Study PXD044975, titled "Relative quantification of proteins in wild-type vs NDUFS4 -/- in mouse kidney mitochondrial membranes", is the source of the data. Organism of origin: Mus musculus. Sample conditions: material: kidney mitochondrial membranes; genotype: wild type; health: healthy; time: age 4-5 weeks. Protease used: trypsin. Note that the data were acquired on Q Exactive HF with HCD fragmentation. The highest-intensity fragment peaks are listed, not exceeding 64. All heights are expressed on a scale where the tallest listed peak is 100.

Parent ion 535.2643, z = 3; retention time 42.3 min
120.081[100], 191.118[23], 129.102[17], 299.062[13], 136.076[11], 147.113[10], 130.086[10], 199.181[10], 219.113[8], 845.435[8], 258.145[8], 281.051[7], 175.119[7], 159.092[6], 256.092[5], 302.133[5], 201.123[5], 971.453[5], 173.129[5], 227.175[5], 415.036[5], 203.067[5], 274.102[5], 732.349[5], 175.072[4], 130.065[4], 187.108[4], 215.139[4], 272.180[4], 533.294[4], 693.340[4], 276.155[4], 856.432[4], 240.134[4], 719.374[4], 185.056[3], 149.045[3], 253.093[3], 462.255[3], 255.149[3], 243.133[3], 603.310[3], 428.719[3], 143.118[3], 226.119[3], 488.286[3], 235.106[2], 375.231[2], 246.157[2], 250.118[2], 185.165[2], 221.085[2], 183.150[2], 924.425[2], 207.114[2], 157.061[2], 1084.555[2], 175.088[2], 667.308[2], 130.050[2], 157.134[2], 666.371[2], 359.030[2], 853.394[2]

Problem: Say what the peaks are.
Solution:
y1 147.113
y2 276.155
y4 462.255
y5 533.294
y6 719.374
y7 856.432
y7++ 428.719
y8 971.453
y9 1084.555
y12++ 693.340
b2 219.113
y1-H2O 129.102
y1-NH3 130.086
y2-H2O 258.145
a2 191.118
int. SD-CO 175.072
int. SD-H2O 185.056
int. SV 187.108
int. SD 203.067
int. DH 253.093
int. ASD-H2O 256.092
int. ASD 274.102
int. SDV 302.133
immonium F 120.081
immonium W 159.092

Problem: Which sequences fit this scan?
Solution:
* FASDVIDHWASVEK	high

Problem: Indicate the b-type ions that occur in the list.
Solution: b2.